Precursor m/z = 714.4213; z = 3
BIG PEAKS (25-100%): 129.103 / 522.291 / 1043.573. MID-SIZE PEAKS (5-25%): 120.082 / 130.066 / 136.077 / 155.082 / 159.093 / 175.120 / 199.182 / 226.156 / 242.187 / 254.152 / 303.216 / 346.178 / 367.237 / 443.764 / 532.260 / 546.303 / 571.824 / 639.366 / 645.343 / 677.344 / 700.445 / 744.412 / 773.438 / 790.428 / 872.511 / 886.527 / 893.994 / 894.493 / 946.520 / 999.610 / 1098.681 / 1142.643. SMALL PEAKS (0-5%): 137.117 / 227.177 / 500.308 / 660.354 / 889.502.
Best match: LLKPFTWIVPGVLMGGEKR 99%
Theoretical neutral mass: 2140.2231 Da | Cleavages seen: 13 of 18 | Protein: ATP-dependent DNA helicase DDX31 (DDX31, Q9H8H2) | Position in protein: 328-346 | Precursor neutral mass: 2140.242 Da | Residues the ladder does not order: P4-T6, G15-E17
Assignments: y1 (175.120); y2 (303.216); y5 (546.303); y6 (677.344); y7 (790.428); y8 (889.502); y9 (946.520); y10 (1043.573); y10^2 (522.291); y11 (1142.643); y11^2 (571.824); y16^2 (893.994); b2 (227.177); b6 (700.445); b7 (886.527); b7^2 (443.764); b8 (999.610); b8^2 (500.308); b9 (1098.681); a2 (199.182); PG internal (155.082); KP internal (226.156); LK internal (242.187); VPG internal (254.152); PFT internal (346.178); IVPG internal (367.237); PFTW internal (532.260); PFTWI internal (645.343); PFTWIV internal (744.412); imm F (120.082); imm W (159.093); y16^2 13C (894.493)

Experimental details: The sample was obtained from Homo sapiens. Recorded for this sample: extract: whole proteome; method: triplex SILAC (light/medium/heavy), basic reversed-phase fractionation, Q Exactive; silac mix: light DMSO, medium lenalidomide 1 uM, heavy lenalidomide 10 uM; fraction: 16. The protein sample was treated with trypsin for digestion. Acquired with HCD fragmentation.